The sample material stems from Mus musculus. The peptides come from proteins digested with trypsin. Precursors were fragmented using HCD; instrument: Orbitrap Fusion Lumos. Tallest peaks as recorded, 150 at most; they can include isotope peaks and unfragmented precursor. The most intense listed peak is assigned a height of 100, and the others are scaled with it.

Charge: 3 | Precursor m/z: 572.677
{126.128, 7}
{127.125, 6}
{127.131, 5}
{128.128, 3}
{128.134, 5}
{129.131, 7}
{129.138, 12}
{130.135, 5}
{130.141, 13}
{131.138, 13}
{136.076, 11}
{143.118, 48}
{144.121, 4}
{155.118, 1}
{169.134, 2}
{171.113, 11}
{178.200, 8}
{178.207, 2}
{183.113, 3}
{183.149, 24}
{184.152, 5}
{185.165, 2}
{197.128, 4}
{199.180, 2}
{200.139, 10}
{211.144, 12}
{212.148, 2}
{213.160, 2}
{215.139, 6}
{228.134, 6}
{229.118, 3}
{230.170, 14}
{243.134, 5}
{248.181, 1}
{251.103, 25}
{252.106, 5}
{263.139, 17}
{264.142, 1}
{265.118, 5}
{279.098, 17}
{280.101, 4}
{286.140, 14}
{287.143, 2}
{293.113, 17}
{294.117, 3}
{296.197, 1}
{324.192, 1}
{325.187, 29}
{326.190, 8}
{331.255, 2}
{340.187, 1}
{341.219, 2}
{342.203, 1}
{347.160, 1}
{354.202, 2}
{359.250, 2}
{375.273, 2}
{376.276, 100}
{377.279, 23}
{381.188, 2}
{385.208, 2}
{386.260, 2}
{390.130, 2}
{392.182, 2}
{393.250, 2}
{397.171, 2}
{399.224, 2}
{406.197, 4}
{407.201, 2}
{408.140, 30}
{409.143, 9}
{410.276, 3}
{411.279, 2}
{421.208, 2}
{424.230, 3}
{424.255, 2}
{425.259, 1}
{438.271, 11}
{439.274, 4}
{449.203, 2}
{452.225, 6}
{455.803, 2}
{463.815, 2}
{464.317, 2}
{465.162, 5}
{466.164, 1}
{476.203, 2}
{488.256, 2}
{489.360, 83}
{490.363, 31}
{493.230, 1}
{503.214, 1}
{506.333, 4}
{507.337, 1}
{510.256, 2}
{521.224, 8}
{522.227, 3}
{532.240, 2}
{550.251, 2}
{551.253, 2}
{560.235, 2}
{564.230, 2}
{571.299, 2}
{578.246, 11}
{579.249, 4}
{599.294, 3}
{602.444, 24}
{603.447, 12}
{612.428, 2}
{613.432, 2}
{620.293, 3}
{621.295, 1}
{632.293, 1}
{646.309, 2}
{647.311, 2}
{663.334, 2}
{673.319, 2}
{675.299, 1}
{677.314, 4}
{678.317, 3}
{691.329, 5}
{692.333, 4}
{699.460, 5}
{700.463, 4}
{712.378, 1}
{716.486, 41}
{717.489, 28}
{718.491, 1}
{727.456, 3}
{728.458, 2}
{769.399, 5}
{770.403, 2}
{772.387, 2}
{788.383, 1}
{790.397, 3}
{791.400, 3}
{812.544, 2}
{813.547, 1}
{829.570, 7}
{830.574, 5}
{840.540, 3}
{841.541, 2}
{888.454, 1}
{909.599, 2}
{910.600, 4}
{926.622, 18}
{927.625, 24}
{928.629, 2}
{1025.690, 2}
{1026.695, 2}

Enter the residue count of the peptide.
A total of 13 residues.

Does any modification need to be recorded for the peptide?
The answer is yes: a TMT 6/10/11-plex tag on K13.

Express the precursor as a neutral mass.
From (m/z − 1.00728) × 3 we get 1715.009 Da.

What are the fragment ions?
m/z 376.276: y1 +K(+229.16)
m/z 489.360: y2 +I
m/z 602.444: y3 +L
m/z 716.486: y4 +N
m/z 829.570: y5 +I
m/z 926.622: y6 +P
m/z 463.815: y6 2+
m/z 1025.690: y7 +V
m/z 171.113: b2 +GI
m/z 286.140: b3 +D
m/z 449.203: b4 +Y
m/z 578.246: b5 +E
m/z 691.329: b6 +I
m/z 790.397: b7 +V
m/z 359.250: y1-NH3
m/z 699.460: y4-NH3
m/z 812.544: y5-NH3
m/z 909.599: y6-NH3
m/z 560.235: b5-H2O
m/z 673.319: b6-H2O
m/z 772.387: b7-H2O
m/z 143.118: a2
m/z 421.208: a4
m/z 550.251: a5
m/z 663.334: a6
m/z 169.134: internal-VP-CO
m/z 183.149: internal-PI-CO
m/z 185.165: internal-IV-CO
m/z 197.128: internal-VP
m/z 200.139: internal-IN-CO
m/z 211.144: internal-PI
m/z 213.160: internal-IV
m/z 215.139: internal-EI-CO
m/z 228.134: internal-IN
m/z 229.118: internal-ID
m/z 243.134: internal-EI
m/z 251.103: internal-DY-CO
m/z 265.118: internal-YE-CO
m/z 279.098: internal-DY
m/z 293.113: internal-YE
m/z 324.192: internal-EIV-H2O
m/z 325.187: internal-PIN
m/z 341.219: internal-INL
m/z 342.203: internal-EIV
m/z 390.130: internal-DYE-H2O
m/z 392.182: internal-IDY
m/z 406.197: internal-YEI
m/z 408.140: internal-DYE
m/z 424.255: internal-VPIN
m/z 438.271: internal-PINL
m/z 521.224: internal-IDYE
m/z 136.076: immonium Y
m/z 230.170: whole tag
m/z 126.128: tag reporter
m/z 127.125: tag reporter
m/z 127.131: tag reporter
m/z 128.128: tag reporter
m/z 128.134: tag reporter
m/z 129.131: tag reporter
m/z 129.138: tag reporter
m/z 130.135: tag reporter
m/z 130.141: tag reporter
m/z 131.138: tag reporter
m/z 144.121: a2 M+1
m/z 184.152: internal-PI-CO M+1
m/z 212.148: internal-PI M+1
m/z 252.106: internal-DY-CO M+1
m/z 280.101: internal-DY M+1
m/z 287.143: b3 M+1
m/z 294.117: internal-YE M+1
m/z 326.190: internal-PIN M+1
m/z 377.279: y1 M+1
m/z 407.201: internal-YEI M+1
m/z 409.143: internal-DYE M+1
m/z 425.259: internal-VPIN M+1
m/z 439.274: internal-PINL M+1
m/z 490.363: y2 M+1
m/z 522.227: internal-IDYE M+1
m/z 551.253: a5 M+1
m/z 579.249: b5 M+1
m/z 603.447: y3 M+1
m/z 692.333: b6 M+1
m/z 700.463: y4-NH3 M+1
m/z 717.489: y4 M+1
m/z 718.491: y4 M+2
m/z 791.400: b7 M+1
m/z 813.547: y5-NH3 M+1
m/z 830.574: y5 M+1
m/z 1026.695: y7 M+1

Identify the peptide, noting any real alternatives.
GIDYEIVPINLIK(+229.16) (high, 99%)

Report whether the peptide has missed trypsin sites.
No missed cleavages.